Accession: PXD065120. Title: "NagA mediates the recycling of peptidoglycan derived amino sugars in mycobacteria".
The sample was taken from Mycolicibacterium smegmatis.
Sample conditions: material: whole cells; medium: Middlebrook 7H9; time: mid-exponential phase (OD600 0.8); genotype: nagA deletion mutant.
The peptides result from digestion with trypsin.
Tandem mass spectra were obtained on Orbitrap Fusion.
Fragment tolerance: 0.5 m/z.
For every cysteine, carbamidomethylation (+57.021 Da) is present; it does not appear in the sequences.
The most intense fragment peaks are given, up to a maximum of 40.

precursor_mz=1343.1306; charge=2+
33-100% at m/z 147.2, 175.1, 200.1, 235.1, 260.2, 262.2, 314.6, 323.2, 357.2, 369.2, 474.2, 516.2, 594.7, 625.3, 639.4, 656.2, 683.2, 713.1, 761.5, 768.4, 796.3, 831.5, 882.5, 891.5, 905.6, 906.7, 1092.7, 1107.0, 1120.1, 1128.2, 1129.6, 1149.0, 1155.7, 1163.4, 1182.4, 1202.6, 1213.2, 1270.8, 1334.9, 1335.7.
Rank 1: ATSGDNHLGGDDWDDRIVTWLVDK
Certainty: 0.90
Mods: none | Elemental formula: C116H173N33O41 | Calculated mass: 2684.2467 Da | Error: -0.0 ppm | From protein: Chaperone protein DnaK (dnaK, A0QQC8) | Protein's organism: Mycolicibacterium smegmatis | Residues the ladder does not order: A1-S3, G4-H7, G9-D15, R16-V18, T19-W20, L21-V22
Ion assignments: 683.2 b7 | 796.3 b8 | 474.2 y4 | 262.2 y2 | 147.2 y1 | 761.5 y6 | 1129.6 y9 | 260.2 b3